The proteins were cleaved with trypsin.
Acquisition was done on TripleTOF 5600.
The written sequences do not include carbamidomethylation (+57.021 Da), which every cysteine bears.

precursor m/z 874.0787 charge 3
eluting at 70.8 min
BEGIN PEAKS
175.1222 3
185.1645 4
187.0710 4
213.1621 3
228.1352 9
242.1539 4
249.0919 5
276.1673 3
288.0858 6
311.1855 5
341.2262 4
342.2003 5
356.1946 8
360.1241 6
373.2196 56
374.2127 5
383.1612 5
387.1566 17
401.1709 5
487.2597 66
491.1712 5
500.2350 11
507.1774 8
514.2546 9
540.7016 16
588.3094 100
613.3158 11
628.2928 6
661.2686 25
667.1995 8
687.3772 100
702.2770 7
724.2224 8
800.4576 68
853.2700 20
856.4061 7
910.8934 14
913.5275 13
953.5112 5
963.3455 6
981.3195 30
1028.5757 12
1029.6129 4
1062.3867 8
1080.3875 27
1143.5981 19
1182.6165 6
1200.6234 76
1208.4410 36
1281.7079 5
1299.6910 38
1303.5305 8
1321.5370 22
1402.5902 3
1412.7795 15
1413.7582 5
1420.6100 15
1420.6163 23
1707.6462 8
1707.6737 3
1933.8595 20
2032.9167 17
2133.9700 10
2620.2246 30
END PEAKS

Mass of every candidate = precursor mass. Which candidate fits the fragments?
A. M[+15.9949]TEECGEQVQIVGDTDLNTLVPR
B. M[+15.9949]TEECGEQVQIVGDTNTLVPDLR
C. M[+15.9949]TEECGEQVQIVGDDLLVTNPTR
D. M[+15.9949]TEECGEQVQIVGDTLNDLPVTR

C fits best. Matches (b and y ions) = 16 for A, 16 for B, 26 for C and 17 for D.

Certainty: 0.99
Matched peaks:
| m/z | ion |
|---|---|
| 588.31 | y5 |
| 687.38 | y6 |
| 1200.62 | y11 |
| 800.46 | y7 |
| 487.26 | y4 |
| 373.22 | y3 |
| 1299.69 | y12 |
| 1208.44 | b10 |
| 981.32 | b8 |
| 2620.22 | p |
| 1080.39 | b9 |
| 1321.54 | b11 |
| 1933.86 | b17 |
| 853.27 | b7 |
| 1143.60 | y10 |
| 2032.92 | b18 |
| 1412.78 | y13 |
| 1420.61 | b12 |
| 1028.58 | y9 |
| 2133.97 | b19 |
| 228.14 | int. QV |
| 356.19 | y3-NH3 |
| 507.18 | b4 |
| 1303.53 | b11-H2O |
| 1062.39 | b9-H2O |
| 667.20 | b5 |
| 724.22 | b6 |
| 1182.62 | y11-H2O |
| 360.12 | b3-H2O |
| 249.09 | b2 |
| 342.20 | int. DLL |
| 187.07 | int. GE |
| 276.17 | y2 |
| 175.12 | y1 |
| 1402.59 | b12-H2O |
| 1707.67 | b15 |